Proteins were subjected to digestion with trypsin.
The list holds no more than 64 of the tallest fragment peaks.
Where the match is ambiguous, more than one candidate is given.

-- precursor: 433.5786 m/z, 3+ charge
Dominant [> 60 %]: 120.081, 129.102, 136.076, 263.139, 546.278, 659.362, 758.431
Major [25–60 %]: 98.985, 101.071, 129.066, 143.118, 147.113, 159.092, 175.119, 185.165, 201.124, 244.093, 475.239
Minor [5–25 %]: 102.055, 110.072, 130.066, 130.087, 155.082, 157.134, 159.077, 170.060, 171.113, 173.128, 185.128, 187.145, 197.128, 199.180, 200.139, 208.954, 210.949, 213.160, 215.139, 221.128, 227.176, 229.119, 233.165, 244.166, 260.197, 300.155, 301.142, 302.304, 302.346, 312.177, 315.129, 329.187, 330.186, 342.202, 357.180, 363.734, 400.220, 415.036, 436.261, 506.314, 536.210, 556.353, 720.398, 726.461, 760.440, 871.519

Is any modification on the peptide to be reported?
No, none.

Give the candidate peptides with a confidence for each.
{"AGADLLVLAYHR": "secure, 99%"}

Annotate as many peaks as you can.
- y5, 659.362
- imm Y, 136.076
- y4, 546.278
- y6, 758.431
- b2, 129.066
- y1, 175.119
- y3, 475.239
- a2, 101.071
- int GAD, 244.093
- y7, 871.519
- int DLL, 342.202
- int ADL, 300.155
- imm H, 110.072
- int GADL, 357.180
- y5^2, 330.186
- y2, 312.177
- y7^2, 436.261
- b4, 315.129

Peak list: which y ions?
y1, y2, y3, y4, y5, y6 and y7.

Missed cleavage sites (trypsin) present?
No site was missed.

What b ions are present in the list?
b2 and b4.